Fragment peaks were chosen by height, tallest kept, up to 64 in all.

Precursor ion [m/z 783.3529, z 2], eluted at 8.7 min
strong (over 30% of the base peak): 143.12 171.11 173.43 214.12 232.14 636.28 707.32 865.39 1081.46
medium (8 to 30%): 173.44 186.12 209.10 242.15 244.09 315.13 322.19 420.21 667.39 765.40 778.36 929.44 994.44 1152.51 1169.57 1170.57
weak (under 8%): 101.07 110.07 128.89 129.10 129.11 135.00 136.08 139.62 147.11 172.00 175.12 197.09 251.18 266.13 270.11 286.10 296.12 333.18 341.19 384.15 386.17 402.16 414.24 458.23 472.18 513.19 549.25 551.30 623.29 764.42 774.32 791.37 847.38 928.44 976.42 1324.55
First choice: AVAGDASESAASESGEK [firm, 99%]
Chemical formula: C61H100N18O30
Error: +3.8 ppm
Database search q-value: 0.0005
Cleavage: one end was not made by the enzyme
Residues whose order the peaks leave open: A1-V2, G4-D5, G15-E16
Assigned peaks: 147.11 = y1; 333.18 = y3; 420.21 = y4; 549.25 = y5; 636.28 = y6; 707.32 = y7; 778.36 = y8; 865.39 = y9; 994.44 = y10; 1081.46 = y11; 1152.51 = y12; 1324.55 = y14; 171.11 = b2; 242.15 = b3; 129.10 = y1-H2O; 847.38 = y9-H2O; 976.42 = y10-H2O; 143.12 = a2; 244.09 = int. AGD; 315.13 = int. AGDA

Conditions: Species sampled: Arabidopsis thaliana. Conditions of this sample: strain: T87 cell line; material: cultured cells; genotype: stably expressing 3xFLAG-10xHis-NRPE1 and GFP; extract: anti-FLAG affinity purified Pol V complex; medium: JPL3 medium. Protein digestion was performed with trypsin. Fragment spectra were generated by HCD and measured on Q Exactive.